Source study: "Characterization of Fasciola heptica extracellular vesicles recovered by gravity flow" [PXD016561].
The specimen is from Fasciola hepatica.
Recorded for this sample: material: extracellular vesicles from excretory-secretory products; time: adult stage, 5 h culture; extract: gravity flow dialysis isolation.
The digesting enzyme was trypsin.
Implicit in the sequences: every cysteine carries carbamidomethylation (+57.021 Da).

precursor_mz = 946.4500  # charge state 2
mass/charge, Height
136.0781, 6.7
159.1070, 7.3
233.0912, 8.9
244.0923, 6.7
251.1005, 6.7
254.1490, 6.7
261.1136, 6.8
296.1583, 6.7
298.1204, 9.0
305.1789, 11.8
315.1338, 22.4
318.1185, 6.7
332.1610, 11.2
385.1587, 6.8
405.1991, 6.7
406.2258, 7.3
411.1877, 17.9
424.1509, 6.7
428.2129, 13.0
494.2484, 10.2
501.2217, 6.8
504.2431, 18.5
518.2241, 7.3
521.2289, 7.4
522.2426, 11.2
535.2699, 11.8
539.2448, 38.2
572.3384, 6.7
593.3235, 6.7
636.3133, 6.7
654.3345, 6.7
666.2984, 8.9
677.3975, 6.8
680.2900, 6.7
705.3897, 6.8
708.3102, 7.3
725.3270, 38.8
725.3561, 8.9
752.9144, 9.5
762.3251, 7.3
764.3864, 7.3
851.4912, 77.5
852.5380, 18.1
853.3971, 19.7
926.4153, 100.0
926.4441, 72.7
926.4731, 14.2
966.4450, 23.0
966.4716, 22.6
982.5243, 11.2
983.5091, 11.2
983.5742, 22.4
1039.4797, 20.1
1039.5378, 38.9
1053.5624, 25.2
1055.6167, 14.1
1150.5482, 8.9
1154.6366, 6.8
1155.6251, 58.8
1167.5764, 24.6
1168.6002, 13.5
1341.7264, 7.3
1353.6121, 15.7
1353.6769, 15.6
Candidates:
1. [-17.0265]-QLADQWQIPYMETSAK	almost certain
Calculated monoisotopic mass: 1890.8822 Da | Precursor error: +1.7 ppm | Intensity explained: 34% | Backbone bonds with an ion: 9 of 15 | Stretches of unproven order: Q1-A3, P9-M11, S14-K16
Peak labels:
- 926.4153: y8
- 725.3270: b6
- 539.2448: b5
- 1167.5764: y10
- 966.4716: b8
- 853.3971: b7
- 411.1877: b4
- 1353.6769: y11
- 428.2129: internal LADQ
- 305.1789: y3
- 535.2699: y5
- 1150.5482: y10-NH3
- 521.2289: b5-H2O
- 708.3102: b6-NH3
- 406.2258: y4
- 136.0781: imm(Y)
- 296.1583: b3
- 424.1509: internal YME